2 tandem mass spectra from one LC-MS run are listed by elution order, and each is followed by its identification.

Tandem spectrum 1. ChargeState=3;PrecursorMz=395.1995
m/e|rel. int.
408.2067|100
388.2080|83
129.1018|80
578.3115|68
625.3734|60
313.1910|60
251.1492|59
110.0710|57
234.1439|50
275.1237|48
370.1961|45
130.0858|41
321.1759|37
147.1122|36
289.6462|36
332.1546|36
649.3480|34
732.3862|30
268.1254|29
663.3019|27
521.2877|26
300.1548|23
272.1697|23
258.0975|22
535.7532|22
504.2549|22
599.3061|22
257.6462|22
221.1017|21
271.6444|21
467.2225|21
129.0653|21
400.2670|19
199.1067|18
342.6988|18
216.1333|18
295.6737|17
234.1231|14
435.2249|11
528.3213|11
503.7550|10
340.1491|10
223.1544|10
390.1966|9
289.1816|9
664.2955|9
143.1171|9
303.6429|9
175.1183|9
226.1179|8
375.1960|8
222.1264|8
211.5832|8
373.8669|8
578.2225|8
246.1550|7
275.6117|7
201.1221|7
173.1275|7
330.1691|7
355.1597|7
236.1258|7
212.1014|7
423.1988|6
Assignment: LHHM(ox)AGLSSSK
Confidence: 99%
Other possibilities: none close
Modifications: oxidation on M4
Intensity explained: 66%
Taxon: Homo sapiens
Ions assigned: 408.2067 = y4, 388.2080 = b3, 129.1018 = y1-H2O, 578.3115 = y6, 251.1492 = b2, 110.0710 = imm. H, 234.1439 = y2, 275.1237 = internal-HH, 370.1961 = b3-H2O, 130.0858 = y1-NH3, 321.1759 = y3, 147.1122 = y1, 332.1546 = b6++, 649.3480 = y7, 732.3862 = y8-CH4SO, 268.1254 = b4++, 663.3019 = b6, 521.2877 = y5, 535.7532 = y10++, 599.3061 = b6-CH4SO, 467.2225 = y9++, 129.0653 = internal-AG, 216.1333 = y2-H2O, 435.2249 = y9-CH4SO++, 503.7550 = y10-CH4SO++, 223.1544 = a2, 390.1966 = y4-H2O, 303.6429 = b5++, 373.8669 = prec-CH4SO+++, 201.1221 = internal-LS, 173.1275 = internal-LS-CO

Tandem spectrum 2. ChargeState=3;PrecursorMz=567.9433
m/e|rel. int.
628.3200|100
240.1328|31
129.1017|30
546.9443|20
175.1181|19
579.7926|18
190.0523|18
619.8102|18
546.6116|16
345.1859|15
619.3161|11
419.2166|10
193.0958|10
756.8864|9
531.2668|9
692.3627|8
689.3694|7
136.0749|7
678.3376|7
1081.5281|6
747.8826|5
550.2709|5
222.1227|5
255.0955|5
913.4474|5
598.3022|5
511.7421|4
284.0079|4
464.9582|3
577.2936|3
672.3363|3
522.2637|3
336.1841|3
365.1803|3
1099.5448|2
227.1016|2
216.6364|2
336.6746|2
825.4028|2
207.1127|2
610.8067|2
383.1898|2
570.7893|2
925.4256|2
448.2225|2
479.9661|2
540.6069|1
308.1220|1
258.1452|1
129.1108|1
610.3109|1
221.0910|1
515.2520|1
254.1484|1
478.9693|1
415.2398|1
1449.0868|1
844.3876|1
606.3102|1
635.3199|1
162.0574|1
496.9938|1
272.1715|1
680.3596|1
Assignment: (ac)-M(ox)EKPPSLGDQETRR
Confidence: 99%
Other possibilities: none close
Modifications: acetylation on the N-terminus and oxidation on M1
Intensity explained: 74%
Taxon: Homo sapiens
Ions assigned: 628.3200 = y11++, 240.1328 = internal-EK-H2O, 546.9443 = prec-CH4SO+++ M+1, 175.1181 = y1, 579.7926 = y10++, 190.0523 = b1, 619.8102 = y11-NH3++, 546.6116 = prec-CH4SO+++, 345.1859 = y5++, 619.3161 = y11-H2O++, 419.2166 = y11+++, 756.8864 = y13++, 531.2668 = y9++, 692.3627 = y12++, 689.3694 = y5, 747.8826 = y13-H2O++, 255.0955 = b2-CH4SO, 577.2936 = b5-CH4SO, 672.3363 = y5-NH3, 522.2637 = y9-H2O++, 336.1841 = y5-H2O++, 216.6364 = y3++, 336.6746 = y5-NH3++, 383.1898 = b3-CH4SO, 570.7893 = y10-H2O++, 258.1452 = internal-EK, 515.2520 = internal-QETR, 415.2398 = y3-NH3, 844.3876 = y7-NH3, 162.0574 = a1

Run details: Species of origin: Homo sapiens. Fragmented using HCD.